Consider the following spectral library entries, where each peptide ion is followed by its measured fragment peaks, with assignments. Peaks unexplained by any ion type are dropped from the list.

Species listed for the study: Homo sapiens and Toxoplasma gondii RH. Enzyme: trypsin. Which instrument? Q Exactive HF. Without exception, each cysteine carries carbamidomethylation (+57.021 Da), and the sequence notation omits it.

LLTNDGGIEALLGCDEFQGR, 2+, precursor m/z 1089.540
120.081 (216) <imm(F)>
175.119 (337) <y(1)>
197.129 (135) <internal LT-H2O>
199.182 (166) <a(2)>
215.140 (122) <internal LT>
232.142 (195) <y(2)>
507.266 (635) <y(4)>
636.307 (1831) <y(5)>
911.362 (1019) <y(7)>
968.389 (9999) <y(8)>
1081.474 (9037) <y(9)>
1194.555 (7529) <y(10)>
1265.588 (6454) <y(11)>
1394.642 (9716) <y(12)>
1621.761 (5947) <y(15)>
Assignment confidence: strong

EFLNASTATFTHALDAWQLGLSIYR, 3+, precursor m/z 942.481
110.072 (163) <imm(H)>
120.081 (352) <imm(F)>
136.076 (137) <imm(Y)>
175.120 (231) <y(1)>
186.089 (219) <internal NA>
200.140 (169) <internal LN-CO>
228.136 (292) <internal LN>
249.123 (1083) <a(2)>
261.161 (240) <internal FL>
277.118 (268) <b(2)>
299.171 (195) <internal LNA>
338.183 (208) <y(2)>
372.198 (230) <b(3)-H2O>
538.303 (763) <y(4)>
557.276 (1600) <b(5)-H2O>
708.405 (3379) <y(6)>
821.482 (3408) <y(7)>
949.553 (1944) <y(8)>
1135.610 (2102) <y(9)>
1206.656 (5805) <y(10)>
1218.618 (1782) <y(22)(2+)>
1321.701 (6845) <y(11)>
1434.768 (9999) <y(12)>
1505.819 (6659) <y(13)>
Assignment confidence: very strong

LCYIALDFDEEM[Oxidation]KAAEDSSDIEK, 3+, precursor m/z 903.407
274.122 (1573) <b(2)>
437.185 (1917) <b(3)>
678.327 (1503) <y(6)>
790.342 (682) <y(14)-H2O(2+)>
793.355 (1366) <y(7)>
922.401 (1538) <y(8)>
930.409 (1789) <y(16)(2+)>
955.916 (2387) <y(17)-CH4SO(2+)>
987.908 (2677) <y(17)(2+)>
993.435 (4784) <y(9)>
1012.447 (1332) <y(18)-CH4SO(2+)>
1044.455 (2565) <y(18)(2+)>
1047.974 (5896) <y(19)-CH4SO(2+)>
1079.970 (9999) <y(19)(2+)>
1136.512 (3893) <y(20)(2+)>
1186.047 (4272) <y(21)-CH4SO(2+)>
1218.050 (3299) <y(21)(2+)>
Assignment confidence: very strong